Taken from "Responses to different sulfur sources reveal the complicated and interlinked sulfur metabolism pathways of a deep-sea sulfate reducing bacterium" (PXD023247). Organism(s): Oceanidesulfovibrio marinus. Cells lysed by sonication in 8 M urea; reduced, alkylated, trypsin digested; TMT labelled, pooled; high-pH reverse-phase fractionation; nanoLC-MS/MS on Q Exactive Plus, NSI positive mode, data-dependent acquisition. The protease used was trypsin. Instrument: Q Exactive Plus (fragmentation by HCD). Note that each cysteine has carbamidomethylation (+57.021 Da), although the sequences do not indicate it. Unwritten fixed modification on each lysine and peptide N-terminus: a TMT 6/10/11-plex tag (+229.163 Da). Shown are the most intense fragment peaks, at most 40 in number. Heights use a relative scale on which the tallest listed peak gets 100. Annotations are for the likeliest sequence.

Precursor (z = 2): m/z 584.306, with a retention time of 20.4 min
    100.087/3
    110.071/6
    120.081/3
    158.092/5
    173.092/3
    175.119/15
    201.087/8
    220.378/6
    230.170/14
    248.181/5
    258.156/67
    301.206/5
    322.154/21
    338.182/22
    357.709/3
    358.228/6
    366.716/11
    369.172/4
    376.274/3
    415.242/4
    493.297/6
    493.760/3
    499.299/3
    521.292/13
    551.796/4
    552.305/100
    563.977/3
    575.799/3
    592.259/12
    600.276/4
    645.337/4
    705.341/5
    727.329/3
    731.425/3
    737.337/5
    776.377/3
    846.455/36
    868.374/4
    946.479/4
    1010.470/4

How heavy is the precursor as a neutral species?
M = (m/z − 1.00728) × 2 = 1166.597 Da.

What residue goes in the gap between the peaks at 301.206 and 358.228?
The gap equals 57.022 and corresponds to glycine (G), which has a residue mass of 57.021.

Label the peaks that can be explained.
{"552.305": "p-CH4SO(2+)", "258.156": "y2-CH4SO", "846.455": "b6", "322.154": "y2", "175.119": "y1", "230.170": "intact tag", "521.292": "b3", "358.228": "b2", "493.297": "a3", "301.206": "b1", "158.092": "y1-NH3", "731.425": "b5"}

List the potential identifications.
AGYPLDM[Oxidation]R (prob. 99%)

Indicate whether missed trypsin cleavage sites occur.
No.

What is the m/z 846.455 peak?
The annotation at m/z 846.455 is b6, which stands for the first 6 residues (AGYPLD), charge 1+.